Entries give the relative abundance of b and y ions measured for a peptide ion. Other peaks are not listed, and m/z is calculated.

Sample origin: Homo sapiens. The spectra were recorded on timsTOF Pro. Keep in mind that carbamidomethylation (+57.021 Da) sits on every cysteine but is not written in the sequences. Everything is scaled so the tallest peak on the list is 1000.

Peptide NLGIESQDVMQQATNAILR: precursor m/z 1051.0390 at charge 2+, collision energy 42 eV
ion at 228.134, 557 b2
ion at 285.156, 453 b3
ion at 288.203, 396 y2
ion at 398.240, 406 b4
ion at 401.287, 812 y3
ion at 472.324, 802 y4
ion at 527.282, 245 b5
ion at 586.367, 1000 y5
ion at 687.415, 422 y6
ion at 742.373, 562 b7
ion at 758.452, 552 y7
ion at 857.400, 318 b8
ion at 886.510, 370 y8
ion at 956.468, 234 b9
ion at 1014.569, 380 y9
ion at 1087.509, 318 b10
ion at 1145.609, 615 y10
ion at 1359.705, 125 y12
ion at 1515.711, 167 b14
ion at 1703.838, 250 y15

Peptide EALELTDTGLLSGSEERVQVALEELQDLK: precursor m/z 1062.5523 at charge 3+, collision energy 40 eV
ion at 443.214, 684 b4
ion at 556.298, 419 b5
ion at 657.345, 461 b6
ion at 770.938, 940 y13(2+)
ion at 772.372, 906 b7
ion at 873.420, 564 b8
ion at 943.497, 479 y16(2+)
ion at 972.008, 179 y17(2+)
ion at 987.536, 590 y8
ion at 1015.524, 709 y18(2+)
ion at 1043.526, 214 b10
ion at 1058.573, 77 y9
ion at 1064.542, 872 b20(2+)
ion at 1128.608, 727 y20(2+)
ion at 1156.603, 641 b22(2+)
ion at 1157.118, 1000 y21(2+)
ion at 1221.124, 752 b23(2+)
ion at 1265.156, 667 y23(2+)
ion at 1285.700, 718 y11
ion at 1315.680, 436 y24(2+)
ion at 1372.222, 854 y25(2+)
ion at 1436.743, 530 y26(2+)

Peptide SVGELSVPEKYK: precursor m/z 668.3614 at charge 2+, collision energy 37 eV
ion at 373.172, 885 b4
ion at 486.256, 563 b5
ion at 664.366, 874 y5
ion at 763.435, 965 y6
ion at 850.467, 1000 y7
ion at 963.551, 621 y8
ion at 1149.615, 218 y10